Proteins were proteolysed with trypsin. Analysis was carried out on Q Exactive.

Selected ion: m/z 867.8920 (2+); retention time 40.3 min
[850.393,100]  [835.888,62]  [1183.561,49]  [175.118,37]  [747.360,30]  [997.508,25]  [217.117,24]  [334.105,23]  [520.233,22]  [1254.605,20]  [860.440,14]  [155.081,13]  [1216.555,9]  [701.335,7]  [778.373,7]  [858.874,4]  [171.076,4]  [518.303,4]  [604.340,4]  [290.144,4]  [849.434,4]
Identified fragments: 175.118 -> y1, 290.144 -> y2, 520.233 -> y4, 747.360 -> y6, 860.440 -> y7, 997.508 -> y8, 1183.561 -> y10, 1254.605 -> y11, 701.335 -> y12^2, 334.105 -> b3, 835.888 -> parent-64^2, 858.874 -> parent-18^2
Proposed sequence: DAM[Oxidation]FAGEHINITEDR [high]
Calculated monoisotopic mass: 1733.7679 Da
Intensity explained: 64%
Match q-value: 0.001
Neutral mass: 1733.769 Da